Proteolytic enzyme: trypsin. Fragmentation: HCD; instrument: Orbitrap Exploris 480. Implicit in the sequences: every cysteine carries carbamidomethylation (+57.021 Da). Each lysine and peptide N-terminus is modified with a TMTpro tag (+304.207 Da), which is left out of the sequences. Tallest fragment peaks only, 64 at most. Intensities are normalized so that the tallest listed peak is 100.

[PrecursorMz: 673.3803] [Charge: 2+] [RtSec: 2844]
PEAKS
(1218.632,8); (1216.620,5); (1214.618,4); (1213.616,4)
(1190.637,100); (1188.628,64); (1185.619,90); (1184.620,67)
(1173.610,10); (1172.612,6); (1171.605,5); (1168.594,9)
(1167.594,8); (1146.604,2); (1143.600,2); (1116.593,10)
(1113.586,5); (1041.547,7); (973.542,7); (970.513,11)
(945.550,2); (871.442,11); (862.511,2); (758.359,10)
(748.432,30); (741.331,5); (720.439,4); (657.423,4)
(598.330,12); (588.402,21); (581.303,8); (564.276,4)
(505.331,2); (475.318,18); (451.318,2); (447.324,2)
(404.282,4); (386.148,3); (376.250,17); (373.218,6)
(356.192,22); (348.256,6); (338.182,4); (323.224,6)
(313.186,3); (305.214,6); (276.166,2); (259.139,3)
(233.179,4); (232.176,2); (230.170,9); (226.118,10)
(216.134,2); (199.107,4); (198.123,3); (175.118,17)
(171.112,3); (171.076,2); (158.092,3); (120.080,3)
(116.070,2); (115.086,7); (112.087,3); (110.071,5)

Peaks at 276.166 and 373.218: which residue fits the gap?
Peak-to-peak difference 97.052; matches proline (P), residue mass 97.053.

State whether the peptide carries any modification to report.
The answer is no.

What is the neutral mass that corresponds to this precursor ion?
1344.746 Da [(m/z − 1.00728) × 2].

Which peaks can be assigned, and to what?
112.087 imm(R-17), 158.092 y1-17, 175.118 y1, 259.139 y2-17, 276.166 y2, 305.214 tag ion, 348.256 a1, 356.192 y3-17, 373.218 y3, 376.250 b1, 386.148 internal CPQ, 447.324 a2, 475.318 b2, 581.303 y5-17, 588.402 b3, 598.330 y5, 720.439 a4, 741.331 y6-17, 748.432 b4, 758.359 y6, 871.442 y7, 945.550 a6, 970.513 y8, 973.542 b6

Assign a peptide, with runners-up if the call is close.
AVLCPQPTR - confident, 99%